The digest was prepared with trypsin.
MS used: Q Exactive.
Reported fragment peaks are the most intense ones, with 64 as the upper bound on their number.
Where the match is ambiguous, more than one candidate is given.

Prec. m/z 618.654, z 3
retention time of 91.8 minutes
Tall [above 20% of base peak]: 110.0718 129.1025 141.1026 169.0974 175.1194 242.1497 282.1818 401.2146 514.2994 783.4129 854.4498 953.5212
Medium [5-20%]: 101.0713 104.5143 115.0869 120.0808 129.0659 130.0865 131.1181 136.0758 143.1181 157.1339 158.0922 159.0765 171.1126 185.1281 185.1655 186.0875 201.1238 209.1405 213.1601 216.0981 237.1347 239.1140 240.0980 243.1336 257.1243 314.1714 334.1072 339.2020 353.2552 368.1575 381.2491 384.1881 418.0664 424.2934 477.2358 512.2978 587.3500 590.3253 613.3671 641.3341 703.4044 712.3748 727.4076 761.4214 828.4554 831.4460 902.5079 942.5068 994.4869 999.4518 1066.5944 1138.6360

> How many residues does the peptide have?
Residues: 17.

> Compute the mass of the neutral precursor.
Evaluating 3 × (m/z − 1.00728) gives 1852.940 Da.

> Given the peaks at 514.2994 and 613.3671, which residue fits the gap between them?
The peaks are 99.0677 apart, matching valine (V) with residue mass 99.0684.

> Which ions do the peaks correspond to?
y_1+ 175.12
y_3+ 401.21
y_4+ 514.30
b_2+ 242.15
imm. Q 101.07
y_6+ 727.41
AGQ internal 257.12
y_5+ 613.37
y_3-NH3+ 384.19
SAG internal 216.10
y_8+ 942.51
y_1-NH3+ 158.09
y_7+ 828.46

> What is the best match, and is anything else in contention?
LQQQASAGQNTNVLPER
Match confidence: firm
Alternatives: none

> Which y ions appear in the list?
y1, y3, y4, y5, y6, y7 and y8.